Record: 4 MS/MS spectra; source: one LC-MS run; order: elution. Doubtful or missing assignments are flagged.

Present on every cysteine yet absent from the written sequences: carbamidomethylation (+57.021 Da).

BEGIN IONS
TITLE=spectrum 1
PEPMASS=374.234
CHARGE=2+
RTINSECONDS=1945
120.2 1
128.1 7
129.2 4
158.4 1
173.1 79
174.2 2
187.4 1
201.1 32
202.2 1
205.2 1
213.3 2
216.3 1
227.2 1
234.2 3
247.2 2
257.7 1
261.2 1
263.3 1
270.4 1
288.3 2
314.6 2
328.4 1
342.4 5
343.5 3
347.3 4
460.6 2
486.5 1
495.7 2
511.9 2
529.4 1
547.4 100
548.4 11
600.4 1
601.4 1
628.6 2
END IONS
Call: TVSLLSK
Reliability: 85%
Elemental formula: C33H62N8O11
Calculated monoisotopic mass: 746.4538 Da
Residues whose order the peaks leave open: T1-V2, S6-K7
Fragment matches:
y(2) 234.2
y(3) 347.3
y(4) 460.6
y(5) 547.4
b(2) 201.1
b(3) 288.3
a(2) 173.1
y(5) isotope 548.4

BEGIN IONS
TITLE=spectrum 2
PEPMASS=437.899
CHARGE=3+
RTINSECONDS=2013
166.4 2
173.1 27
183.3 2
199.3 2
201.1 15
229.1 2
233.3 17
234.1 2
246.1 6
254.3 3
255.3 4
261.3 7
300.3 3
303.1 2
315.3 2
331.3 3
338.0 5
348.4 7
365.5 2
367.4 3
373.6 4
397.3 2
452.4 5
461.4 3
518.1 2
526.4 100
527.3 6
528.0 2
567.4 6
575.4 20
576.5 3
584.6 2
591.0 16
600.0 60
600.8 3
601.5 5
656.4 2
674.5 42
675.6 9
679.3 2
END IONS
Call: IFSRAGLDNYR
Reliability: 99%
Elemental formula: C58H90N18O17
Calculated monoisotopic mass: 1310.6731 Da
From protein: Lysozyme-like protein 1 (LOC100517051, A0A8D0UA14)
Residues whose order the peaks leave open: R4-A5, G6-L7, N9-R11
Fragment matches:
y(3) 452.4
y(4) 567.4
y(9)++ 526.4
y(10)++ 600.0
b(2) 261.3
b(3) 348.4
b(5) 575.4
y(10)-H2O++ 591.0
a(2) 233.3
b(5) isotope 576.5

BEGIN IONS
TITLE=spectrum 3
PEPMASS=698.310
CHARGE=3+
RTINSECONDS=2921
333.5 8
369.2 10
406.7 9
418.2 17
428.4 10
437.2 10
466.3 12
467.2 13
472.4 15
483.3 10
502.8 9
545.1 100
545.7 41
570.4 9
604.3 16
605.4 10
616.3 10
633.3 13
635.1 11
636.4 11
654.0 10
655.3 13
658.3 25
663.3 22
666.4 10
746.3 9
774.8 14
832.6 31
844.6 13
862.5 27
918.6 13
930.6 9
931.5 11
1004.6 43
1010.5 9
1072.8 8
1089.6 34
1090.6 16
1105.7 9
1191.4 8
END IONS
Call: M(ox)AADLSQEAAPCWTGAGQGR
Reliability: 90%
Elemental formula: C85H133N27O31S2
Calculated monoisotopic mass: 2091.9102 Da
Residues whose order the peaks leave open: M1-E8, P11-C12, W13-T14, G15-Q18, G19-R20
Fragment matches:
y(8) 832.6
y(10) 1089.6
y(10)++ 545.1
y(12)++ 616.3
b(8) 862.5
b(10) 1004.6
b(10)++ 502.8
b(14)++ 774.8
b(18)++ 931.5
y(10) isotope 1090.6

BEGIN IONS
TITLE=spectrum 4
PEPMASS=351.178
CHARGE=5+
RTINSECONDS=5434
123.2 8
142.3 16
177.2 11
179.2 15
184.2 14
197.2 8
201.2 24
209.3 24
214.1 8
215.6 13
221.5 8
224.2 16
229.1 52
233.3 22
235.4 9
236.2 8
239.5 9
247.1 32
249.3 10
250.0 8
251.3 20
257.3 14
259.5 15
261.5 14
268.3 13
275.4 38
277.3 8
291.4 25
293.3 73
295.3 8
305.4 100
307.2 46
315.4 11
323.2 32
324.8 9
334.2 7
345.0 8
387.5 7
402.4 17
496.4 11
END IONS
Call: no reliable match

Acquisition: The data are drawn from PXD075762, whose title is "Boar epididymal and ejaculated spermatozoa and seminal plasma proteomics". Species sampled: Sus scrofa domesticus. Conditions of this sample: strain: Pietrain; material: epididymal spermatozoa; health: mature fertile; fraction: gel band 16; extract: SDS extraction, SDS-PAGE in-gel tryptic digest. The digest was prepared with trypsin. Fragmentation was carried out by CID, with LTQ Orbitrap Velos as the instrument. The fragment scans are low resolution (about ±0.5 m/z).